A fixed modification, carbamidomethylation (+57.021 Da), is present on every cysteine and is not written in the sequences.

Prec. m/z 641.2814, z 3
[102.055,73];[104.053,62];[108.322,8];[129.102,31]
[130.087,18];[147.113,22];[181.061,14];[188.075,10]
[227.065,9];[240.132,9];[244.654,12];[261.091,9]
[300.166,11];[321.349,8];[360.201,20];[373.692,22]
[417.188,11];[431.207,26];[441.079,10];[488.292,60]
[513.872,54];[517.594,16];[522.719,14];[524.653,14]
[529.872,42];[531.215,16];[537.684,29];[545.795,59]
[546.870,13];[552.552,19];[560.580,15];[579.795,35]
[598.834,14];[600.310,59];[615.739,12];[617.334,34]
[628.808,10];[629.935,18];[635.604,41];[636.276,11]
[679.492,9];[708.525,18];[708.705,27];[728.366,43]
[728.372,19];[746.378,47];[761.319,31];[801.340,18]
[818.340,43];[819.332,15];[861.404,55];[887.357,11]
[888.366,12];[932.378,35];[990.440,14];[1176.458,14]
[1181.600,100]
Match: MERETNGNEDEEGRQK
Confidence in the match: 99%
Molecular formula: C73H120N26O33S; Monoisotopic mass: 1920.8232 Da; Backbone bonds with an ion: 10 of 15; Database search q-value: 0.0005; Protein: Probable ATP-dependent RNA helicase DDX23 (DDX23, Q9BUQ8); Taxon: Homo sapiens; Neutral mass: 1920.822 Da
Assignments: 102.055 imm. E, 104.053 imm. M, 488.292 y4, 600.310 y5-NH3, 861.404 y7, 746.378 y6, 818.340 b7, 728.366 y6-H2O, 635.604 prec-NH3+++, 932.378 b8, 617.334 y5, 129.102 y1-H2O, 761.319 b6, 431.207 y7++, 147.113 y1, 373.692 y6++, 130.087 y1-NH3, 531.215 b9++, 1176.458 b10, 990.440 y8, 888.366 b15++, 244.654 y4++, 300.166 y5-H2O++, 417.188 b3, 261.091 b2

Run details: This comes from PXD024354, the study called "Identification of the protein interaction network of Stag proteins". The origin of the sample is Homo sapiens. Recorded for this sample: strain: HCT116 RAD21-mAID-mClover OsTIR1; material: chromatin-bound protein immunoprecipitate. The sample was digested using trypsin. Instrument for these spectra: Q Exactive. Peaks come from MaxQuant's processed lists, in which most multiply charged fragments are given as 1+.